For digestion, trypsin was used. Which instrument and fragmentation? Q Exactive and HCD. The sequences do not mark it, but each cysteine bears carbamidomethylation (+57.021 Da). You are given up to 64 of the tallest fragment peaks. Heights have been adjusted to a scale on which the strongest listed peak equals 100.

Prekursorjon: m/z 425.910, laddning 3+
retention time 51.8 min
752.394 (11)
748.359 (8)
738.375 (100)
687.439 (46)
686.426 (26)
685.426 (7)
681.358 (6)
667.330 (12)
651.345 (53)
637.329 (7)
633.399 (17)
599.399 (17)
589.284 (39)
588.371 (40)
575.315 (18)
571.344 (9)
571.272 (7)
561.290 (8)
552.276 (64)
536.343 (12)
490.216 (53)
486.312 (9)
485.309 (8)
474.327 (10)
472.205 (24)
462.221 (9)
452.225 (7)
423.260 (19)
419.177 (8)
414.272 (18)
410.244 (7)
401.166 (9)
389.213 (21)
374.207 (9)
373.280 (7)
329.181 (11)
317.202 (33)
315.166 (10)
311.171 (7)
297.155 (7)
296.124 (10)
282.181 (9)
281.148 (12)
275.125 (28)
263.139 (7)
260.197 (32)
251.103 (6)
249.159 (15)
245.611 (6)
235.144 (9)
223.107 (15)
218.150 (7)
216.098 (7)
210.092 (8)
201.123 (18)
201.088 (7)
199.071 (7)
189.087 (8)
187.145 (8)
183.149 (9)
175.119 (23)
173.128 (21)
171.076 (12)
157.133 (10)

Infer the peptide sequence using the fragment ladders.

Converting the precursor at m/z 425.910 (3+) to neutral mass gives 1274.708 Da.

y ions in order from the C-terminus, measured from water plus a proton (19.018):
y2 260.197: +241.179 = a gap, perhaps K + L/I
y3 373.280: +113.083 = L/I
y4 474.327: +101.047 = T
y5 588.371: +114.044 = N
y6 687.439: +99.068 = V
Last y -> MH+ (whole peptide): 588.28 = residues left unassigned

Reading the b ions from the N-terminus, with a proton (1.007) as the start:
b2 275.125: +274.118 = a gap consistent with H + H
b4 419.177: +144.052 = a gap, perhaps G + S
b5 490.216: +71.039 = A
b6 589.284: +99.068 = V

These singly charged ions give only part of the sequence: <274.118><144.052>AVVNTL<241.179>. Any L could be I.

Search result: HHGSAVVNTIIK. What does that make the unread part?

HH weighs 274.118, for the gap of 274.118.
GS weighs 144.053, for the gap of 144.052.
IK weighs 241.179, for the gap of 241.179.
Its calculated mass is 1274.710 Da, and the precursor gives 1274.708.

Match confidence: very strong, 99%
Interpreted peaks:
y_3(2+) 187.145
b_4-H2O(2+) 201.088
b_4(2+) 210.092
int. GSA 216.098
b_5(2+) 245.611
y_2 260.197
b_2 275.125
int. VNT-H2O 297.155
int. NTI-H2O 311.171
int. VNT 315.166
int. NTI 329.181
y_3 373.280
b_4-H2O 401.166
b_4 419.177
b_9(2+) 452.225
a_5 462.221
b_5-H2O 472.205
y_4 474.327
b_5 490.216
a_6 561.290
b_6-H2O 571.272
y_5-NH3 571.344
y_5 588.371
b_6 589.284
y_6 687.439